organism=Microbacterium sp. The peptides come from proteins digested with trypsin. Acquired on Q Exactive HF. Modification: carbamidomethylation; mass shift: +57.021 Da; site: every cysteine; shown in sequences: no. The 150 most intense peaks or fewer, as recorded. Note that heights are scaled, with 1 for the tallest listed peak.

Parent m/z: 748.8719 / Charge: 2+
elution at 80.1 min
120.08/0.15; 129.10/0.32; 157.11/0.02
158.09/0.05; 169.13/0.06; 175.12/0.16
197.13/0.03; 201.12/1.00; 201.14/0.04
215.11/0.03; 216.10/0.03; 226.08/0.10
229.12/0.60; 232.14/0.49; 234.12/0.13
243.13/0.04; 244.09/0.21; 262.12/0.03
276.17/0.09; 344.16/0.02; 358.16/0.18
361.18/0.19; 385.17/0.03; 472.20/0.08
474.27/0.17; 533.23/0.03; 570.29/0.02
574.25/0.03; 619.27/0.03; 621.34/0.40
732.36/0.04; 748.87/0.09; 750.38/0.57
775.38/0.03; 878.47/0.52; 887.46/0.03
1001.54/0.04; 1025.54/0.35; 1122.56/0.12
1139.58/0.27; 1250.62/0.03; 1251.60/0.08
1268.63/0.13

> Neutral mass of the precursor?
1495.729 Da, calculated as (m/z − 1.00728) × 2.

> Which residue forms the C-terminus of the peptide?
Arginine [R].

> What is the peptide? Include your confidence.
  DLENFKEFIEGR: very high

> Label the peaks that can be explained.
y1 175.12
y2 232.14
y3 361.18
y4 474.27
y5 621.34
y7 878.47
y8 1025.54
y9 1139.58
y9^2 570.29
y10 1268.63
b2 229.12
b3 358.16
b4 472.20
b5 619.27
y1-H2O 157.11
y1-NH3 158.09
y2-NH3 215.11
y3-NH3 344.16
y6-H2O 732.36
y9-NH3 1122.56
y10-H2O 1250.62
y10-NH3 1251.60
a2 201.12
prec^2 748.87
int. EN-CO 216.10
int. EN-H2O 226.08
int. NF-CO 234.12
int. LE 243.13
int. EN 244.09
int. NF 262.12
int. FK 276.17
immonium F 120.08

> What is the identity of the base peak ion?
Assignment for m/z 201.12: a2, i.e. the first 2 residues (DL), charge 1+, minus CO.

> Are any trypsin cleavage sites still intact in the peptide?
It contains 1, located after K6.

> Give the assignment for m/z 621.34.
For m/z 621.34, the assignment is y5: the last 5 residues (FIEGR), charge 1+.